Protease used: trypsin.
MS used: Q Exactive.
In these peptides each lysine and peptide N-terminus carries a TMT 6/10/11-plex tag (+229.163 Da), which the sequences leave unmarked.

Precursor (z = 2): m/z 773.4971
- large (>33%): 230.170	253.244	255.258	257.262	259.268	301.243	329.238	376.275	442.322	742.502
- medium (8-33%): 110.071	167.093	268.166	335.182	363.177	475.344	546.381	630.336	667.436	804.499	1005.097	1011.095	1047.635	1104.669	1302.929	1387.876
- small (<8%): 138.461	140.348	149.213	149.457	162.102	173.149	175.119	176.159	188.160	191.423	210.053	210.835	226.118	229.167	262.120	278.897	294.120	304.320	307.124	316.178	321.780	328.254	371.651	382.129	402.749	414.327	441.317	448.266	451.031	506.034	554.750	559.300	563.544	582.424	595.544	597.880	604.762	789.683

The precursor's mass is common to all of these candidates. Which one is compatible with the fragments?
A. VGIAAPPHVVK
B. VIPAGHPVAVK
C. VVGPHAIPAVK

Option B. Matched b and y fragment ions: 4 for A, 10 for B and 4 for C.

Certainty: 0.99
Matched peaks: y1 = 376.28; y2 = 475.34; y3 = 546.38; y5 = 742.50; y9 = 1104.67; b1 = 329.24; b2 = 442.32; b5 = 667.44; b6 = 804.50; b6^2 = 402.75; a1 = 301.24; a2 = 414.33; internal PAG = 226.12; internal PVA = 268.17; internal PAGH = 363.18; internal PAGHPV = 559.30; immonium H = 110.07; intact tag = 230.17